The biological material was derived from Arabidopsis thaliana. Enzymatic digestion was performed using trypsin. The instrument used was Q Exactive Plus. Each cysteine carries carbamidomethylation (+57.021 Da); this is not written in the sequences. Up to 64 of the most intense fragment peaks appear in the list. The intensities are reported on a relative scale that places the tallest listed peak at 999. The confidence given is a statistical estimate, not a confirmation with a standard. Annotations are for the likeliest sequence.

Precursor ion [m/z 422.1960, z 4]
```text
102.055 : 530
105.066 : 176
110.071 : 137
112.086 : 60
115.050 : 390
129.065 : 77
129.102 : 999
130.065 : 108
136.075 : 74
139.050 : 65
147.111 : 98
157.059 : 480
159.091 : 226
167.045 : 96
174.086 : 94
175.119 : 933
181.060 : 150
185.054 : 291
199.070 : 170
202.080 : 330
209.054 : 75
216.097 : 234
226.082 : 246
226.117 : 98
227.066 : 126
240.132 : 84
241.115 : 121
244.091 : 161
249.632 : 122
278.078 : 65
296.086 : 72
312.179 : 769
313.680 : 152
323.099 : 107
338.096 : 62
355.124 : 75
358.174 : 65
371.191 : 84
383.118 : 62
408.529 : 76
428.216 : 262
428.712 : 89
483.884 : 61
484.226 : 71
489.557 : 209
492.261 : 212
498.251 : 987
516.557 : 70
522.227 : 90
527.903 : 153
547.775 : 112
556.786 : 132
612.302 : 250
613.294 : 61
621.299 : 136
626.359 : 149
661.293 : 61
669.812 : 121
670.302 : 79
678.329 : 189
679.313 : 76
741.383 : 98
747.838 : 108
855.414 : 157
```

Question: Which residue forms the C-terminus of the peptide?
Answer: Residue: arginine (R).

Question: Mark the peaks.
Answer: 175.119 y(1) +R, 312.179 y(2) +H, 498.251 y(3) +W, 249.632 y(3) 2+, 626.359 y(4) +K, 313.680 y(4) 2+, 741.383 y(5) +D, 371.191 y(5) 2+, 855.414 y(6) +N, 428.216 y(6) 2+, 492.261 y(7) 2+ +K, 556.786 y(8) 2+ +E, 621.299 y(9) 2+ +E, 678.329 y(10) 2+ +N, 202.080 b(2) +SN, 241.115 y(3)-NH3 2+, 547.775 y(8)-H2O 2+, 612.302 y(9)-H2O 2+, 669.812 y(10)-NH3 2+, 185.054 b(2)-NH3, 174.086 a(2), 216.097 int NE-CO, 226.082 int NE-H2O, 244.091 int NE, 358.174 int KND, 102.055 E immonium, 110.071 H immonium, 112.086 R-NH3 immonium, 159.091 W immonium

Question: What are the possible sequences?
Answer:
* SNENEEKNDKWHR | 99%

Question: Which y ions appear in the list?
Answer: y1, y2, y3, y4, y5, y6, y7, y8, y9 and y10.

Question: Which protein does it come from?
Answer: 17.6 kDa class I heat shock protein 3 (HSP17.6C, P13853), residues 92 to 104 (other genes whose proteins hold it: 1).

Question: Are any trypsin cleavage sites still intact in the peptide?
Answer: 2 left uncut: after K7 and K10.

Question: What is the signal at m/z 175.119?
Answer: The ion observed at m/z 175.119 is y(1). It represents the last residue (R), charge 1+.